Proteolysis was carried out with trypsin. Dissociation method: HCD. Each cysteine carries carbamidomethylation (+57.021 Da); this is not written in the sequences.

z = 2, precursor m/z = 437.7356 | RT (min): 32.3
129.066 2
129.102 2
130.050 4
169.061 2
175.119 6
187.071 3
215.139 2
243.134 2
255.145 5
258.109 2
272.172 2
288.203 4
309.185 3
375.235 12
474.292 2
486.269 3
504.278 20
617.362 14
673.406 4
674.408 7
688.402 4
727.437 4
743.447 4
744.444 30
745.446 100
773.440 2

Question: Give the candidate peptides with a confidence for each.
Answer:
#1 Q(+0.98)GALESLR (99%)

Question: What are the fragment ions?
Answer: 169.061 b2-H2O; 175.119 y1; 187.071 b2; 258.109 b3; 288.203 y2; 309.185 y5++; 375.235 y3; 486.269 y4-H2O; 504.278 y4; 617.362 y5; 688.402 y6

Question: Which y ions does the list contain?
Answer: y1, y2, y3, y4, y5 and y6.

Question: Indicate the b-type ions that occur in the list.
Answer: b2 and b3.

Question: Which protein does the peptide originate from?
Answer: Interferon-related developmental regulator 2 (IFRD2, Q12894), residues 93 to 100.

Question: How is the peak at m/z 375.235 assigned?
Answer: Ion y3 is the peak at m/z 375.235: the last 3 residues (SLR), charge 1+.